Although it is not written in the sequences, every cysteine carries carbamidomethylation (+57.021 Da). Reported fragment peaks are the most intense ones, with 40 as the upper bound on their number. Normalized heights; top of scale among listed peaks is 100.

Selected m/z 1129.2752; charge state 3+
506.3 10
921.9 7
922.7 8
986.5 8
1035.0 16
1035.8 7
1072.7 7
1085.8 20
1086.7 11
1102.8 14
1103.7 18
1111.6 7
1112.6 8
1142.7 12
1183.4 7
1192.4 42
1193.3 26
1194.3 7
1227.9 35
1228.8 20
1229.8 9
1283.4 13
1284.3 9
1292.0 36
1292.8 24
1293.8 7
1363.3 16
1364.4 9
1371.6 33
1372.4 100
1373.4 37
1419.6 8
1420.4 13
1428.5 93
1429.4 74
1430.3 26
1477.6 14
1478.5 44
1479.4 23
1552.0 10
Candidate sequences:
* GNLFVLCQAVNTLLSLEESSELLHLVPVER[Label:13C(6)]	0.90
Chemical formula: C144[13C]6H247N39O47S; Calculated mass: 3384.8059 Da; Share of listed intensity explained: 41%
Annotated peaks:
* 506.3 = y4
* 921.9 = y16++
* 986.5 = b9-NH3
* 1035.0 = y18++ or y27+++
* 1072.7 = y28+++
* 1085.8 = y19++
* 1102.8 = b10
* 1142.7 = y20++
* 1183.4 = y21-H2O++
* 1192.4 = y21++
* 1227.9 = y22++
* 1292.0 = y23++
* 1371.6 = y24++
* 1419.6 = y25-H2O++
* 1428.5 = y25++
* 1477.6 = y26++

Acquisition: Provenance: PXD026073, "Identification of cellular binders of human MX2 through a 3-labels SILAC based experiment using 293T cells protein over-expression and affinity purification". Biological source: Homo sapiens. The sample: strain: 293T; material: cell lysate; extract: streptavidin affinity purification. Proteolysis was carried out with trypsin. The instrument was LTQ Orbitrap Velos. Expect fragment mass errors of up to 0.5 m/z.